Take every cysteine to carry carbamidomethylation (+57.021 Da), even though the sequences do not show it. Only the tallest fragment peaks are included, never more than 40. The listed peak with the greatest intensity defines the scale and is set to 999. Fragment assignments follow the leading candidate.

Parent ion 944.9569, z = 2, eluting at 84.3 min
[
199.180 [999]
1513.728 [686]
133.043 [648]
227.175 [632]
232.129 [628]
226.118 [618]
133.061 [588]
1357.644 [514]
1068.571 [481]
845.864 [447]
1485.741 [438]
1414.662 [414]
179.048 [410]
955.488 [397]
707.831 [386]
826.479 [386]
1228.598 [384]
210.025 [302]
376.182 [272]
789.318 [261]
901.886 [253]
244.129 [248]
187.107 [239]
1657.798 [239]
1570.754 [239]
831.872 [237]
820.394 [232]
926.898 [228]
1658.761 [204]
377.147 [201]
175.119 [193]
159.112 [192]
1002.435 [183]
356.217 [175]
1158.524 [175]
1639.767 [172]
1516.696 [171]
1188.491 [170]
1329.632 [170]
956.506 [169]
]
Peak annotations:
ion	m/z
y1 +N	133.061
y2 +V	232.129
y4 +GS	376.182
y15(2+)	831.872
b2 +LL	227.175
b3 +E	356.217
b8	955.488
b9 +L	1068.571
b10 +C	1228.598
b11 +E	1357.644
b12 +G	1414.662
b12(2+)	707.831
b13 +V	1513.728
b14 +G	1570.754
b15 +S	1657.798
y12-18	1329.632
b15-18	1639.767
b15-18(2+)	820.394
a2	199.180
a13	1485.741
internal SV-28	159.112
internal SV	187.107
internal VGS-18	226.118
internal VGS	244.129
C(cam) immonium	133.043
Matches:
#1 LLEGEEQRLCEGVGSVN 99%
Calculated monoisotopic mass: 1887.8996 Da
Cleavages seen: 11 of 16
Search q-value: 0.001
Taxon: Homo sapiens
Observed mass: 1887.899 Da
Stretches of unproven order: G4-R8

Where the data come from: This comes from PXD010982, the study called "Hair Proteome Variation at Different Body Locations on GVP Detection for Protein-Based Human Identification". The sample is from Homo sapiens. Protease used: trypsin. Instrument: Q Exactive, HCD.